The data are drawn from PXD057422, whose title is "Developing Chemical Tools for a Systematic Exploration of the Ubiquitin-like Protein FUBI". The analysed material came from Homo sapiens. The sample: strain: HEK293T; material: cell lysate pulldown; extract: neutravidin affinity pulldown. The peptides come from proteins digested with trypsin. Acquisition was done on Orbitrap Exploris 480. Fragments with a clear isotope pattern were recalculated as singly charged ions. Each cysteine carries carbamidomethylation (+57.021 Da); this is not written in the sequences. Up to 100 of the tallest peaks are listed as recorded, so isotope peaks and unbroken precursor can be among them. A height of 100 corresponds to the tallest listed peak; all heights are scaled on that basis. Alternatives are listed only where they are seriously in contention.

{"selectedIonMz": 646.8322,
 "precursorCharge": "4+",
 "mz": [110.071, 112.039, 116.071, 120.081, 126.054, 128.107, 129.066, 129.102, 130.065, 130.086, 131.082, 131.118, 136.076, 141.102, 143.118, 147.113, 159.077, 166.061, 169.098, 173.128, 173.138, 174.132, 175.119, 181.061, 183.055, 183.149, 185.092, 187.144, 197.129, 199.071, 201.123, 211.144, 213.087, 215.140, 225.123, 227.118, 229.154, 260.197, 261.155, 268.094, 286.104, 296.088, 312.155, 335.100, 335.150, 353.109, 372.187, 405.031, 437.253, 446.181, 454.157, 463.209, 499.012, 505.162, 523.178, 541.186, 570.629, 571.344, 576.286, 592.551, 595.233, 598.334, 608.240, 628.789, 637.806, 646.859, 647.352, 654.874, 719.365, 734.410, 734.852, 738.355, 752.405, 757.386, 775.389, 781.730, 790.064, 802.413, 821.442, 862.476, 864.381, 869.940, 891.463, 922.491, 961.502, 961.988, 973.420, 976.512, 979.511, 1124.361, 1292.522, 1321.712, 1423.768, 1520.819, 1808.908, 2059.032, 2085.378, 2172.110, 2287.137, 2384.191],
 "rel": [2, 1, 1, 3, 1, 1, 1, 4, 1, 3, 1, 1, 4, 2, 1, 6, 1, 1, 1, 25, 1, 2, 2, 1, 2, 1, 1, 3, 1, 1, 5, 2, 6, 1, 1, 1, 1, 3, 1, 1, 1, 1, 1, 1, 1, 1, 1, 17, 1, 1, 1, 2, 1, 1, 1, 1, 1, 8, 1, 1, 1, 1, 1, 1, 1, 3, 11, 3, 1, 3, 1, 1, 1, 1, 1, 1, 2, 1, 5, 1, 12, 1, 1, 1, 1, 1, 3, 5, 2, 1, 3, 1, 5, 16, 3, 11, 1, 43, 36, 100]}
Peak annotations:
m/z 175.119: y1 +R
m/z 335.150: y2 +C
m/z 463.209: y3 +Q
m/z 864.381: y7
m/z 2059.032: y17
m/z 2172.110: y18 +L
m/z 2287.137: y19 +D
m/z 2384.191: y20 +P
m/z 201.123: b2 +SL
m/z 446.181: y3-NH3
m/z 173.128: a2
m/z 183.149: internal LP-CO
m/z 185.092: internal PD-CO
m/z 211.144: internal LP
m/z 213.087: internal PD
m/z 174.132: a2 M+1
Possible peptides: {"SLPDLGLRQENIRIN(+0.98)GCAIQCR": "70%", "SLPDLGLRQEN(+0.98)IRINGCAIQCR": "10%", "SLPDLGLRQ(+0.98)ENIRINGCAIQCR": "5%"}
The peaks do not settle the modification site.
Organism: Homo sapiens